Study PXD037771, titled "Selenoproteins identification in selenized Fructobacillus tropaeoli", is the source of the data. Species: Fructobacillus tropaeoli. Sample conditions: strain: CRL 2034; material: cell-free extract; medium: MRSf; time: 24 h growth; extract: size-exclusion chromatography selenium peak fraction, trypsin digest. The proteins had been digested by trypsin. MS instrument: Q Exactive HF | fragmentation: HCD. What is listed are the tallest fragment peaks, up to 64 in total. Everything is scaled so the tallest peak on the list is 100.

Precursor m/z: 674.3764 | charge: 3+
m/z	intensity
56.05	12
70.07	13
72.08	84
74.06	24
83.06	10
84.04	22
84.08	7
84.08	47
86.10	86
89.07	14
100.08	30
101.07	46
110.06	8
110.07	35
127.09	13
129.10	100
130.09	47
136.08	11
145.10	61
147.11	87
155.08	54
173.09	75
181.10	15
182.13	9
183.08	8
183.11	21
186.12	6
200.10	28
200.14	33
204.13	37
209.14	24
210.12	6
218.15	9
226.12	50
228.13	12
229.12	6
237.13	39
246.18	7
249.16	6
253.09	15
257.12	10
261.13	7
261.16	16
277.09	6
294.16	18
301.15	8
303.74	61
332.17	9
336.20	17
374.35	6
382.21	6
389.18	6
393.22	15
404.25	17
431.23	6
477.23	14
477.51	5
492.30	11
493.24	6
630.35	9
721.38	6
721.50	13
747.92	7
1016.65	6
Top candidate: ATAQGVHVVITTGRPETGVK
Confidence in the match: fairly high
PTMs: none; Formula: C87H149N27O28; Explained intensity: 68%; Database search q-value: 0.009; Protein match: Hydrolase, HAD superfamily, Cof subfamily (FTRO_0080310, A0A3F3HCQ7); Protein positions: 33-52; Stretches of unproven order: A1-T2, A3-R14, P15-E16, T17-G18
Labelled peaks:
m/z 147.11: y1
m/z 74.06: y1²⁺
m/z 246.18: y2
m/z 404.25: y4
m/z 630.35: y6
m/z 173.09: b2
m/z 129.10: y1-H2O
m/z 130.09: y1-NH3
m/z 155.08: b2-H2O
m/z 226.12: b3-H2O
m/z 145.10: a2
m/z 200.10: int. AQ
m/z 209.14: int. VH-CO
m/z 237.13: int. VH
m/z 257.12: int. AQG
m/z 294.16: int. GVH
m/z 301.15: int. TAQ
m/z 336.20: int. VHV
m/z 393.22: int. GVHV
m/z 70.07: immonium P
m/z 72.08: immonium V
m/z 84.04: immonium E-H2O
m/z 84.08: immonium K-NH3
m/z 86.10: immonium L/I
m/z 101.07: immonium Q
m/z 110.07: immonium H